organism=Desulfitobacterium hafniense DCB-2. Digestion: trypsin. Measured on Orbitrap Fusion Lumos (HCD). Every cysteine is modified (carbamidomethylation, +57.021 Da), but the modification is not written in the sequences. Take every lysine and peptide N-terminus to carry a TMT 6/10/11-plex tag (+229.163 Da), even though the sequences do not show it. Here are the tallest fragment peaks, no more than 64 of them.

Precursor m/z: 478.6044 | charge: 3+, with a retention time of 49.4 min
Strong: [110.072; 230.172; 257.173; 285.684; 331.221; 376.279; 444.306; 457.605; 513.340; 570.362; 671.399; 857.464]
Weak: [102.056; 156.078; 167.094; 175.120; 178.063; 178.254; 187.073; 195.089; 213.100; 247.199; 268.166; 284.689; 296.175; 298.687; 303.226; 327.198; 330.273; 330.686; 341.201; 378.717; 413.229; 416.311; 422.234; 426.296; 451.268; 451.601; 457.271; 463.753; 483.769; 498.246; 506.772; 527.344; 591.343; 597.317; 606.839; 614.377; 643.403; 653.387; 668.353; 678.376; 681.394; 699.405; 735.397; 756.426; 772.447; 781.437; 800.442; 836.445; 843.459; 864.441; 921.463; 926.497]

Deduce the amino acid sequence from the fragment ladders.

Precursor at m/z 478.6044 and 3+, hence neutral mass 1432.791 Da.

Start at 19.018 (water plus a proton) and follow the y series from the C-terminus:
y1 376.279: +357.261 = K(+229.16)
y2 513.340: +137.061 = H
y3 570.362: +57.022 = G
y4 699.405: +129.043 = E
y5 756.426: +57.021 = G
y6 843.459: +87.033 = S
Last y -> MH+ (whole peptide): 590.34 = an unread stretch

The b ladder begins at 1.007 (a proton) and is read from the N-terminus:
b1 331.221: +330.214 = T with the terminal +229.16
b2 444.306: +113.085 = L/I
b3 591.343: +147.037 = M(+15.99)
b4 678.376: +87.033 = S
b5 735.397: +57.021 = G
b6 864.441: +129.044 = E
b7 921.463: +57.022 = G
Last b ion to whole peptide (MH+, less water): 494.33 = possibly H + K(+229.16) (order not shown)

We match the spectrum to TLM[Oxidation]SGEGHK, calculated mass 1432.775 Da. The mass differences alone cannot distinguish L from I.

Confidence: almost certain
Marked peaks: {"376.28": "y1", "513.34": "y2", "257.17": "y2^2", "570.36": "y3", "285.68": "y3^2", "699.41": "y4", "756.43": "y5", "378.72": "y5^2", "843.46": "y6", "422.23": "y6^2", "331.22": "b1", "444.31": "b2", "591.34": "b3", "678.38": "b4", "735.40": "b5", "864.44": "b6", "921.46": "b7", "681.39": "y4-18", "341.20": "y4-18^2", "413.23": "y6-18^2", "926.50": "y7-64", "426.30": "b2-18", "527.34": "b3-64", "614.38": "b4-64", "671.40": "b5-64", "800.44": "b6-64", "857.46": "b7-64", "303.23": "a1", "416.31": "a2", "836.45": "a6", "457.27": "parent-64^3", "167.09": "int GH-28", "187.07": "int GE", "195.09": "int GH", "102.06": "immonium E", "110.07": "immonium H", "230.17": "cleaved tag", "457.61": "parent-64^3 iso1"}